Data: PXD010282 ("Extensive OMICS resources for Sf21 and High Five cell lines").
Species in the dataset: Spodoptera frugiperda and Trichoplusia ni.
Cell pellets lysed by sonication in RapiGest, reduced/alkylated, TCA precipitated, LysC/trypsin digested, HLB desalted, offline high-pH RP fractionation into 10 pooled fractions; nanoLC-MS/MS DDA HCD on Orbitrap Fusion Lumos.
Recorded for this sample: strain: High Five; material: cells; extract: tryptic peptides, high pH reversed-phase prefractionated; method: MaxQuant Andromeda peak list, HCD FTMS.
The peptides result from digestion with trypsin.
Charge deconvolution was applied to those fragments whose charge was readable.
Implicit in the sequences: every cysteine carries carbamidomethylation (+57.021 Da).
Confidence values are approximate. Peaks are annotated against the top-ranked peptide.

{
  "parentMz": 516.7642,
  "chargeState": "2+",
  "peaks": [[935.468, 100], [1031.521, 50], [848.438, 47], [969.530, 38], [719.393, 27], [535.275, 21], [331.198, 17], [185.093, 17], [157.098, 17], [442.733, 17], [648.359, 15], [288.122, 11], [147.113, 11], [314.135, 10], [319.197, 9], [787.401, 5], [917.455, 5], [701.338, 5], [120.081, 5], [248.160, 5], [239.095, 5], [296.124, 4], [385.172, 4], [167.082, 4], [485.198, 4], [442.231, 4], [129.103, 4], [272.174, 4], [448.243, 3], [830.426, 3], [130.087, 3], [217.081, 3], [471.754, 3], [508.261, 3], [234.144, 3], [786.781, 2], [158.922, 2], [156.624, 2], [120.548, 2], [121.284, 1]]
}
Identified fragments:
147.113 → y1
248.160 → y2
319.197 → y3
448.243 → y4
535.275 → y5
648.359 → y6
719.393 → y7
848.438 → y8
935.468 → y9
185.093 → b2
314.135 → b3
385.172 → b4
129.103 → y1-18
130.087 → y1-17
830.426 → y8-18
917.455 → y9-18
167.082 → b2-18
296.124 → b3-18
157.098 → a2
217.081 → int(SE)
Proposed peptide: PSEALSEATK
Reliability: 99%
Runners-up: none
PTMs: none
Theoretical neutral mass: 1031.5135 Da
Share of listed intensity explained: 63%
Bonds covered: 9 of 9
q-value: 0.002
Protein match: Dentin sialophosphoprotein (LOC113497177, A0A7E5VVM6)
Organism: Trichoplusia ni
Observed mass: 1031.514 Da
Order not shown by the fragments: none